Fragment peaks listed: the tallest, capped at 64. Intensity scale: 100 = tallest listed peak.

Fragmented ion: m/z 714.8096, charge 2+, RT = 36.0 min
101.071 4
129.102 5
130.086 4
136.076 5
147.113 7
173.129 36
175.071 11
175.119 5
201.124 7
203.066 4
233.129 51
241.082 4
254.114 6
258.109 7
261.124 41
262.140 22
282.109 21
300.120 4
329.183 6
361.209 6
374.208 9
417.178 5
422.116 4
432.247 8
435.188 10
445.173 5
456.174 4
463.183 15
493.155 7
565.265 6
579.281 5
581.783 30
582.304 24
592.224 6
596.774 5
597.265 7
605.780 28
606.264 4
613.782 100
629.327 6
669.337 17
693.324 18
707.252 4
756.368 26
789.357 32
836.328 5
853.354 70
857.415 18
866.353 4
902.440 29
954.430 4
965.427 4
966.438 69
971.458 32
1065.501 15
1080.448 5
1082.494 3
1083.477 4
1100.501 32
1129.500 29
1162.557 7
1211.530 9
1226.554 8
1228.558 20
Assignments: 129.102 is y1-18 | 130.086 is y1-17 | 136.076 is Imm-Y | 147.113 is y1 | 175.071 is a2 | 203.066 is b2 | 233.129 is int PY-28 | 261.124 is int PY | 262.140 is y2 | 282.109 is b3-18 | 300.120 is b3 | 361.209 is y3 | 374.208 is int PYI | 422.116 is int C(cam)NM(ox) | 432.247 is y4 | 435.188 is a4 | 445.173 is b4-18 | 463.183 is b4 | 493.155 is int C(cam)NM(ox)A | 579.281 is y5 | 581.783 is y10-64^2 | 613.782 is y10^2 | 629.327 is y6-64 | 693.324 is y6 | 789.357 is y7-64 | 836.328 is y7-17 | 853.354 is y7 | 902.440 is y8-64 | 966.438 is y8 | 1065.501 is y9-64 | 1129.500 is y9 | 1162.557 is y10-64 | 1226.554 is y10
Match: DSPYIC(cam)NM(ox)AVDK
Probability: 0.99
Modified residues: carbamidomethylation on C6 and oxidation on M8 | Molecular formula: C59H93N15O22S2 | Monoisotopic mass: 1427.6061 Da | Mass error: -1.0 ppm | Share of listed intensity explained: 66% | Bond coverage: 10 of 11 | Protein match: N-acetyltransferase domain-containing protein (KIW84_023260, A0A9D4YGZ8) | Taxon: Pisum sativum | Observed mass: 1427.605 Da | Order taken from the database: D1-S2
Probably co-isolated: TVQENTSSPYFR/2 at m/z 714.84, with 175.119 is y1 | 201.124 is b2 | 329.183 is b3 | 582.304 is y4 | 669.337 is y5 | 756.368 is y6 | 857.415 is y7 | 971.458 is y8 | 1100.501 is y9 | 1228.558 is y10

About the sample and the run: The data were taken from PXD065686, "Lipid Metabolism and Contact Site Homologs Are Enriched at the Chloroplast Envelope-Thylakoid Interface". The specimen is from Lathyrus oleraceus. Recorded for this sample: material: chloroplast membrane fraction; extract: sucrose gradient membrane fraction, in-gel tryptic digest. Enzymatic digestion was performed using trypsin. The instrument in this experiment was Orbitrap Eclipse.